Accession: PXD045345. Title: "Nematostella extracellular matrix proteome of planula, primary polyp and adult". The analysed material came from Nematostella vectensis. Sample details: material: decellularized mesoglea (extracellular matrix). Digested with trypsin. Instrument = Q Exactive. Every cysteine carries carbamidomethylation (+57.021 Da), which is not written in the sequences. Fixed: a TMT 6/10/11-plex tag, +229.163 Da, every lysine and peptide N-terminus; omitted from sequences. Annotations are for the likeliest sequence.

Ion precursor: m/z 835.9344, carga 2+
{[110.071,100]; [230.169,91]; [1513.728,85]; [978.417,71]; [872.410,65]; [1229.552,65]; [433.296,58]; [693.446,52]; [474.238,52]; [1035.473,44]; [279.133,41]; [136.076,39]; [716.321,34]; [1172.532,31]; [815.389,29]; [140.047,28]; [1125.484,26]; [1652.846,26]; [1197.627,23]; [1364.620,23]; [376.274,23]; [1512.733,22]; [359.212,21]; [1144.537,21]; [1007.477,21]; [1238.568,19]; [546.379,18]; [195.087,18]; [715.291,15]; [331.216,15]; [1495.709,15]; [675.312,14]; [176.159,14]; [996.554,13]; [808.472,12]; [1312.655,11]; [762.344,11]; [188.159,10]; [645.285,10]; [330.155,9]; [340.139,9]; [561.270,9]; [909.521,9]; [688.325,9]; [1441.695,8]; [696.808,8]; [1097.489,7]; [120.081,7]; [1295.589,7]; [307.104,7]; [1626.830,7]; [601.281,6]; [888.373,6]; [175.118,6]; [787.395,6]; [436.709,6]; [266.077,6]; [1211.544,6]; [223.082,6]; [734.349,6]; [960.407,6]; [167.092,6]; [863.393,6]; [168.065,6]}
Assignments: 230.169 intact tag; 978.417 b7; 433.296 y2; 693.446 y4; 474.238 b2; 1125.484 b8; 1197.627 y9; 376.274 y1; 359.212 b1; 1238.568 b9; 546.379 y3; 331.216 a1; 675.312 b4; 996.554 y7; 808.472 y5; 1312.655 y10; 762.344 b5; 561.270 b3; 909.521 y6; 1097.489 a8; 120.081 immonium F; 1295.589 b10; 734.349 a5; 960.407 b7-H2O; 863.393 b6
Top candidate: EDSNSTDFIGK
ID confidence: 0.99
Molecular formula: C66[13C]8H117N15[15N]2O26; Monoisotopic mass: 1669.8565 Da; Error: -1.3 ppm; Cleavages seen: 10 of 10; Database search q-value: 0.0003; Protein: Sorting nexin-2 (NEMVEDRAFT_v1g134716, A7SW17); Residues: 96-106; Taxon: Nematostella vectensis; Precursor neutral mass: 1669.854 Da; Order taken from the database: none